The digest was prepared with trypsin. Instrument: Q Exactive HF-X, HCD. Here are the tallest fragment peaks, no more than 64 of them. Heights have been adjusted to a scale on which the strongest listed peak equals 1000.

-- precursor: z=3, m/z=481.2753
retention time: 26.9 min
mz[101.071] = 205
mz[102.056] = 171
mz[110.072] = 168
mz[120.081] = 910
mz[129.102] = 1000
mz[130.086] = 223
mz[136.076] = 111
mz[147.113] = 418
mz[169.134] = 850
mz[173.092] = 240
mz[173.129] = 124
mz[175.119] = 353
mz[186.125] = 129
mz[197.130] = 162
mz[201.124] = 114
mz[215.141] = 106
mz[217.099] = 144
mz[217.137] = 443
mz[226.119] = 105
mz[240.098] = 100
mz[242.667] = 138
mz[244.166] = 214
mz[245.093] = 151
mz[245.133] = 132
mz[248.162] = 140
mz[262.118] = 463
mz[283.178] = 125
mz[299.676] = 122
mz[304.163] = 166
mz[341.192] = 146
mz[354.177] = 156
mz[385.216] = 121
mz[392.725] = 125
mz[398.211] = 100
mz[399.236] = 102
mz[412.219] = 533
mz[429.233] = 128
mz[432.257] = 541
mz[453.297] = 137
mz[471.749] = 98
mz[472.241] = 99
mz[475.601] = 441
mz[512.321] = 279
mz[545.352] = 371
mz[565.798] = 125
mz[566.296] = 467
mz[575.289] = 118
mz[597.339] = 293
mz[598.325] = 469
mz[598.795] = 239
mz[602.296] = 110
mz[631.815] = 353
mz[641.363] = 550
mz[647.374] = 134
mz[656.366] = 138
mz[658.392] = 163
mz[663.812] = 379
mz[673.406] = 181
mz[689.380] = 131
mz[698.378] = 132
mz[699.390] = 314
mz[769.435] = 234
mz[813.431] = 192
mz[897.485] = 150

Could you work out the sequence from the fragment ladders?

The precursor sits at m/z 481.2753 with charge 3+, so the neutral mass is 1440.804 Da.

From a start of water plus a proton (19.018), the y ions read from the C-terminal end:
y1 175.119: +156.101 = R
y2 304.163: +129.044 = E
y3 432.257: +128.094 = K
y5 673.406: +241.149 = a gap that could be L/I + Q
Remainder from the last y ion to MH+: 768.41 = an open gap

The b-ion series, read from the N-terminus, with a start of 1.007 (one proton):
b? 399.236: +398.229 = an open gap
b? 512.321: +113.085 = L/I
b? 641.363: +129.042 = E
b? 769.435: +128.072 = Q
b? 897.485: +128.050 = Q

Between the cleavages of b 897.485 and y 432.257, by the precursor mass: 113.08 = L/I

Partial sequence: <gap 398.229>LEQQLKER. L is written for L/I.

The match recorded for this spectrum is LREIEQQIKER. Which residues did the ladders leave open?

LRE accounts for the 398.229 gap (calc. 398.228).
Total: 1440.805 Da calculated, 1440.804 Da from the precursor.

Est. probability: 0.99
Fragment annotation: {"101.071": "Imm-Q", "102.056": "Imm-E", "175.119": "y1+", "304.163": "y2+", "385.216": "b6++", "392.725": "y6-NH3++", "399.236": "b3+", "432.257": "y3+", "475.601": "precursor-NH3+++", "512.321": "b4+", "641.363": "b5+", "656.366": "y5-NH3+", "673.406": "y5+", "769.435": "b6+", "897.485": "b7+"}